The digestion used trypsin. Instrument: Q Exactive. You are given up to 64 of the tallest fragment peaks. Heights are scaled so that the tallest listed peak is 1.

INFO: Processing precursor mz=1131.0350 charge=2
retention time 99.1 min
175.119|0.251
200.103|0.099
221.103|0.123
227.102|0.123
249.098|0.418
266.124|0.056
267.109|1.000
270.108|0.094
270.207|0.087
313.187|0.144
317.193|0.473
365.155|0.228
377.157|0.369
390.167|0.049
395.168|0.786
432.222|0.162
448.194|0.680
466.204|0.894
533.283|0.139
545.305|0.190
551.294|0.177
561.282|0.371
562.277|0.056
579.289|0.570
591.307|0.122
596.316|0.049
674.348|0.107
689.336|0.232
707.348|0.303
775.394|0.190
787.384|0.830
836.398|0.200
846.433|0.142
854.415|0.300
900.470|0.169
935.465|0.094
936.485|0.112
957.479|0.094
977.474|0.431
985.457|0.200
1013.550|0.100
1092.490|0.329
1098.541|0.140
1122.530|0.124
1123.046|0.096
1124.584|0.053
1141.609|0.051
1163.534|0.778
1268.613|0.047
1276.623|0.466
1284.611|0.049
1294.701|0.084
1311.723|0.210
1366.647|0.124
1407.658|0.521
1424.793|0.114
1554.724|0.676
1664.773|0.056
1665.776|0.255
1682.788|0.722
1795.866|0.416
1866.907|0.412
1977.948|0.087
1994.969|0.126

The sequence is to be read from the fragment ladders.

Charge 2+ and m/z 1131.0350 put the neutral mass of the precursor at 2260.055 Da.

y series read C-terminus first; origin at water plus a proton (19.018):
y1 175.119: +156.101 = R
y3 317.193: +142.074 = a gap consistent with A + A
y4 432.222: +115.029 = D
y5 545.305: +113.083 = L/I
y6 674.348: +129.043 = E
y7 775.394: +101.046 = T
y8 846.433: +71.039 = A
y9 977.474: +131.041 = M
y10 1092.490: +115.016 = D
y11 1163.534: +71.044 = A
y12 1276.623: +113.089 = L/I
y13 1407.658: +131.035 = M
y14 1554.724: +147.066 = F
y15 1682.788: +128.064 = Q
y16 1795.866: +113.078 = L/I
y17 1866.907: +71.041 = A
y18 1994.969: +128.062 = Q
From: last y ion; to: whole peptide (MH+); difference: 266.09 = tentatively E + H, order unknown

Here is the b series, read from the N-terminus and starting from a proton (1.007):
b2 267.109: +266.102 = tentatively E + H, order unknown
b3 395.168: +128.059 = Q
b4 466.204: +71.036 = A
b5 579.289: +113.085 = L/I
b6 707.348: +128.059 = Q
b7 854.415: +147.067 = F
b8 985.457: +131.042 = M
b9 1098.541: +113.084 = L/I
b ion 1284.611: +186.070 = tentatively W, or A + D, or E + G, order unknown

Sequence with mass gaps: {266.102}QALQFMLADMATELD{142.074}R. L is written for L/I.

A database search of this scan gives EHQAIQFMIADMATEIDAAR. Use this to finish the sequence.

EH accounts for the 266.102 gap (calc. 266.102).
AA accounts for the 142.074 gap (calc. 142.074).
The whole peptide comes to 2260.062 Da, against 2260.055 measured.

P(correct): 0.99
Fragment assignments:
ion	m/z
y1+	175.119
y3+	317.193
y4+	432.222
y5+	545.305
y6+	674.348
y7+	775.394
y8+	846.433
y9+	977.474
y10+	1092.490
y11+	1163.534
y12+	1276.623
y13+	1407.658
y14+	1554.724
y15+	1682.788
y16+	1795.866
y17+	1866.907
y18+	1994.969
b2+	267.109
b3+	395.168
b4+	466.204
b5+	579.289
b6+	707.348
b7+	854.415
b8+	985.457
b9+	1098.541
b11+	1284.611
y15-H2O+	1664.773
y15-NH3+	1665.776
y18-NH3+	1977.948
b2-H2O+	249.098
b3-H2O+	377.157
b4-H2O+	448.194
b5-H2O+	561.282
b6-H2O+	689.336
b7-H2O+	836.398
a5+	551.294
prec-NH3++	1122.530
internal-QA	200.103
internal-HQ	266.124
internal-QAI	313.187